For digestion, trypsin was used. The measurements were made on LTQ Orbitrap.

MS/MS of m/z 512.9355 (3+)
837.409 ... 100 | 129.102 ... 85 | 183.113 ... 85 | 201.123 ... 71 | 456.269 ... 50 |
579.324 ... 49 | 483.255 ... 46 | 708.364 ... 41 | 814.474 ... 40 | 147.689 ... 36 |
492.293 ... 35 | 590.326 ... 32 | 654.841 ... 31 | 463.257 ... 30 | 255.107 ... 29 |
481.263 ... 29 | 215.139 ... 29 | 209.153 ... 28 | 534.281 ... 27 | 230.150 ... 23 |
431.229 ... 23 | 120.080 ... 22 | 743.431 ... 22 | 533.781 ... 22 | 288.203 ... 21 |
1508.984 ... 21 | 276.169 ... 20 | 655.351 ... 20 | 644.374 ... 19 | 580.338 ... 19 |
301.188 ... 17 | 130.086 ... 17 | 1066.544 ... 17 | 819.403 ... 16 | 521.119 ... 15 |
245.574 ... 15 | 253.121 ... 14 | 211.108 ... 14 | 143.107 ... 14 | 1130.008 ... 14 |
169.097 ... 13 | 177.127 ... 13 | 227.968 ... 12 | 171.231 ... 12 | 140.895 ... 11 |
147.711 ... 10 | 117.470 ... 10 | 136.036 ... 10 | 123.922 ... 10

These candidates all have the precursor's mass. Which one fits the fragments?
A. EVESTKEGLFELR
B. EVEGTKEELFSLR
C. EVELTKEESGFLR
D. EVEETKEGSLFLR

(C)

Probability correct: 99%
What each peak is: 288.203 (y2 +LR), 492.293 (y4 +GF), 579.324 (y5 +S), 708.364 (y6 +E), 837.409 (y7 +E), 483.255 (y8++ +K), 1066.544 (y9 +T), 533.781 (y9++), 590.326 (y10++ +L), 654.841 (y11++ +E), 819.403 (y7-H2O), 211.108 (b2-H2O), 201.123 (a2), 120.080 (immonium F), 534.281 (y9++ isotope)